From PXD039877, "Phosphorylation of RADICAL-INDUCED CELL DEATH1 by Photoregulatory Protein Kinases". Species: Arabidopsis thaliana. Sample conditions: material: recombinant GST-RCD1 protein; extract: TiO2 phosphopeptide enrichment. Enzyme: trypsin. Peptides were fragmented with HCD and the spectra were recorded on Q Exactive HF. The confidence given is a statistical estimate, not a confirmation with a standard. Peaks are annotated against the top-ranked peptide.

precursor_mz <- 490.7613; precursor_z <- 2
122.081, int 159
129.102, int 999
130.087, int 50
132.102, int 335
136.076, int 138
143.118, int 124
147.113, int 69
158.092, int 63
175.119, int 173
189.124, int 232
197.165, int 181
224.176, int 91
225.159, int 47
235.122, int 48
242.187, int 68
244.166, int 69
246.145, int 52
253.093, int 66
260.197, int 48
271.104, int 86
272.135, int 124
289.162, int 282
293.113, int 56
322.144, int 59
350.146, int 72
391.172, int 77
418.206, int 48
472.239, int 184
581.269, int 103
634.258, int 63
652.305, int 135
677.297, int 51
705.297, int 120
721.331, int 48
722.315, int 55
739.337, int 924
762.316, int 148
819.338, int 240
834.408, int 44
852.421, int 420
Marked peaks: immonium Y 136.076, y1-NH3+ 158.092, y1+ 175.119, b2-H2O+ 224.176, b2-NH3+ 225.159, b2+ 242.187, y2-NH3+ 272.135, y2+ 289.162, int YE 293.113, y3+ 418.206, y4+ 581.269, y5+ 652.305, y6-H2O+ 721.331, y6-NH3+ 722.315, y6+ 739.337, y7-H2O+ 834.408, y7+ 852.421
Proposed sequence: KLSAYENR 99%
Modifications: none | Error: -0.7 ppm | Bonds covered: 7 of 7 | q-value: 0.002 | Peptide ends: one end was not made by the enzyme